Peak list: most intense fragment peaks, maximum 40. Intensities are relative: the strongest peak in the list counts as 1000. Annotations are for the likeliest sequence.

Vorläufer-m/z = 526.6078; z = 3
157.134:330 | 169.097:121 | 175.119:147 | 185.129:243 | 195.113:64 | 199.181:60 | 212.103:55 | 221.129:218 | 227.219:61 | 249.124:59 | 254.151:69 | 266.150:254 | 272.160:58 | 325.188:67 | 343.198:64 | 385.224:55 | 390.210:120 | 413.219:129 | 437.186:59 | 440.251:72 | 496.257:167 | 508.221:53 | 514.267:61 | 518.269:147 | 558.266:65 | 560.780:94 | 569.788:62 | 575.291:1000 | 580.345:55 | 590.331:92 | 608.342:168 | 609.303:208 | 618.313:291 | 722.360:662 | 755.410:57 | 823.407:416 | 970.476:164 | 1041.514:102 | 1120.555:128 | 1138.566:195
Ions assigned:
* 175.119 = y1 +R
* 390.210 = y3 +TN
* 518.269 = y4 +Q
* 575.291 = y5 +G
* 722.360 = y6 +F
* 823.407 = y7 +T
* 970.476 = y8 +F
* 1041.514 = y9 +A
* 1138.566 = y10 +P
* 569.788 = y10++
* 618.313 = y11++ +P
* 185.129 = b2 +IA
* 272.160 = b3 +S
* 343.198 = b4 +A
* 440.251 = b5 +P
* 608.342 = b7 +PA
* 755.410 = b8 +F
* 558.266 = y5-NH3
* 1120.555 = y10-H2O
* 560.780 = y10-H2O++
* 609.303 = y11-H2O++
* 254.151 = b3-H2O
* 325.188 = b4-H2O
* 590.331 = b7-H2O
* 157.134 = a2
* 580.345 = a7
* 169.097 = int(AP)
* 195.113 = int(PP)
* 221.129 = int(FT-CO)
* 249.124 = int(FT)
* 266.150 = int(APP)
* 413.219 = int(PPAF)
* 514.267 = int(PPAFT)
Plausible peptides:
- IASAPPAFTFGQTNR: 99%
Mods: none
Molecular formula: C71H108N20O21
Precursor error: +1.1 ppm
Share of listed intensity explained: 92%
Cleavages seen: 12 of 14
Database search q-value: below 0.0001
Species: Danio rerio
Measured neutral mass: 1576.802 Da

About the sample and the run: Species sampled: Danio rerio. The proteins had been digested by trypsin. Fragmentation technique: HCD.